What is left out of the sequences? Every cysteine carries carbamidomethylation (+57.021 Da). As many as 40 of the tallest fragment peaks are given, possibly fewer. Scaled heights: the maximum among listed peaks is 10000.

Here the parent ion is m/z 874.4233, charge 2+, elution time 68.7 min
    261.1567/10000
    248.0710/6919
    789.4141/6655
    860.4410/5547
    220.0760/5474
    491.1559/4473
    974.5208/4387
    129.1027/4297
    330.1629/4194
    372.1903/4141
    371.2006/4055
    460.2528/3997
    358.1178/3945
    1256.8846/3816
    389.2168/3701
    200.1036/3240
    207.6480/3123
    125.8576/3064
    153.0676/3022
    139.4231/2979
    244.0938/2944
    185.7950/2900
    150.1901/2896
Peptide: CSQDQGVLASELAQNK [90%]
Formula: C70H118N22O28S
Theoretical neutral mass: 1746.8207 Da
Error: +6.5 ppm
Explained intensity: 60%
Bonds covered: 6 of 15
Source protein: Coiled-coil domain-containing protein 86 (CCDC86, Q9H6F5)
Protein positions: 127-142
Organism: Homo sapiens
Observed mass: 1746.832 Da
Order not shown by the fragments: C1-S2, Q3-D4, Q5-A9, S10-L12, N15-K16
Identified fragments:
    261.1567/10000 "y2"
    248.0710/6919 "b2"
    789.4141/6655 "y7"
    860.4410/5547 "?"
    220.0760/5474 "a2"
    491.1559/4473 "b4"
    974.5208/4387 "?"
    129.1027/4297 "y1-H2O"
    330.1629/4194 "?"
    372.1903/4141 "y3-NH3"
    371.2006/4055 "?"
    460.2528/3997 "y4"
    358.1178/3945 "b3-H2O"
    1256.8846/3816 "?"
    389.2168/3701 "y3"
    200.1036/3240 "int(AQ)"
    207.6480/3123 "?"
    125.8576/3064 "?"
    153.0676/3022 "?"
    139.4231/2979 "?"
    244.0938/2944 "int(QD)"
    185.7950/2900 "?"
    150.1901/2896 "?"

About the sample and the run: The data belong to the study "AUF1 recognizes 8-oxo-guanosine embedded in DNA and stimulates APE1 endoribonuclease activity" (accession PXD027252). Species: Homo sapiens. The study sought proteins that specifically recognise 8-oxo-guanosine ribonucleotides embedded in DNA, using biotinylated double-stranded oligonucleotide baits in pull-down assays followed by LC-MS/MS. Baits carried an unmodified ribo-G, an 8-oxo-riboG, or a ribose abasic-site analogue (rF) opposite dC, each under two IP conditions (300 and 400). Enzyme: trypsin. These are HCD spectra acquired on Q Exactive.